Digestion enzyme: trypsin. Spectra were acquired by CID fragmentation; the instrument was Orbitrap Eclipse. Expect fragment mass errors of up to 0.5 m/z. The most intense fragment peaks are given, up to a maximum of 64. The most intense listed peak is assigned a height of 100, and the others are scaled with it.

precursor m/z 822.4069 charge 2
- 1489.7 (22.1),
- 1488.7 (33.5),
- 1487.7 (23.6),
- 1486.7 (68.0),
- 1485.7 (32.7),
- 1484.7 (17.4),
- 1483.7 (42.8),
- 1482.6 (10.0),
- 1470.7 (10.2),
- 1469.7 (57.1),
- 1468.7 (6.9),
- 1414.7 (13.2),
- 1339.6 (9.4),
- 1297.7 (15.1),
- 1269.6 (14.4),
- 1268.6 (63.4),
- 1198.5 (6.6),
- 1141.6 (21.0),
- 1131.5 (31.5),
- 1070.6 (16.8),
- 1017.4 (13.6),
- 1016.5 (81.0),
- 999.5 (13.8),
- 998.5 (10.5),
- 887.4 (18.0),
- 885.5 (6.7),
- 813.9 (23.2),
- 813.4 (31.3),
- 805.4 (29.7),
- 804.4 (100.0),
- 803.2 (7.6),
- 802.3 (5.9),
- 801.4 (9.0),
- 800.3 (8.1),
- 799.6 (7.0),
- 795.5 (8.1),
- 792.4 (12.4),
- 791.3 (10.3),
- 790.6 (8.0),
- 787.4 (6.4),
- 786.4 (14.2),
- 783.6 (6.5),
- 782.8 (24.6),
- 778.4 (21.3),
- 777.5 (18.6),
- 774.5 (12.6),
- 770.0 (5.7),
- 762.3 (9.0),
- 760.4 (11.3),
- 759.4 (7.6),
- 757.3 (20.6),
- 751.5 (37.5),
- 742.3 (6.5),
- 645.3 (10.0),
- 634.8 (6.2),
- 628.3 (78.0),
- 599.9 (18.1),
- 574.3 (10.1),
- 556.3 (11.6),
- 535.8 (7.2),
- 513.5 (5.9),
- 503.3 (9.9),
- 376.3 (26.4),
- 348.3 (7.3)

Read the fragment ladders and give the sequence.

The precursor's neutral mass is 1642.799 Da, given m/z 822.4069 and charge 2+.

Take water plus a proton (19.018) as the start and read the y series from the C-terminus:
y? 503.3: +484.3 = an unassigned stretch
y? 574.3: +71.0 = A
y? 645.3: +71.0 = A
y? 759.4: +114.1 = N
y? 887.4: +128.0 = Q
y? 1016.5: +129.1 = E
y? 1131.5: +115.0 = D
y? 1268.6: +137.1 = H
MH+ minus the last y ion: 375.2 = A with the terminal +304.21

b ions, from the N-terminus, starting at a proton (1.007):
b1 376.3: +375.3 = A with the terminal +304.21
b2 513.5: +137.2 = H
b3 628.3: +114.8 = D
b4 757.3: +129.0 = E
b5 885.5: +128.2 = Q
b6 999.5: +114.0 = N
b7 1070.6: +71.1 = A
b8 1141.6: +71.0 = A
b9 1198.5: +56.9 = G
b10 1297.7: +99.2 = V
b12 1469.7: +172.0 = a gap (could be A + T, or D + G, in either order)
How far from the last b ion to MH+ minus water? 156.1 = R

Putting the steps together: (tmtpro)-AHDEQNAAGV<gap 172.0>R. This is not a full sequence.

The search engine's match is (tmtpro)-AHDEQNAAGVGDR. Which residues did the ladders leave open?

Gap 172.0 -> GD (172.048)
Calculated mass 1642.798 Da; observed 1642.799 Da.

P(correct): 99%
Peak assignments:
348.3  a1
376.3  b1
503.3  y5
513.5  b2
535.8  b7^2
556.3  y6-H2O
574.3  y6
599.9  b9^2
628.3  b3
634.8  y12^2
645.3  y7
742.3  y8-NH3
757.3  b4
759.4  y8
813.4  precursor-H2O^2
885.5  b5
887.4  y9
998.5  y10-H2O
999.5  b6
1016.5  y10
1017.4  y10 isotope
1070.6  b7
1131.5  y11
1141.6  b8
1198.5  b9
1268.6  y12
1269.6  y12 isotope
1297.7  b10
1469.7  b12
1470.7  b12 isotope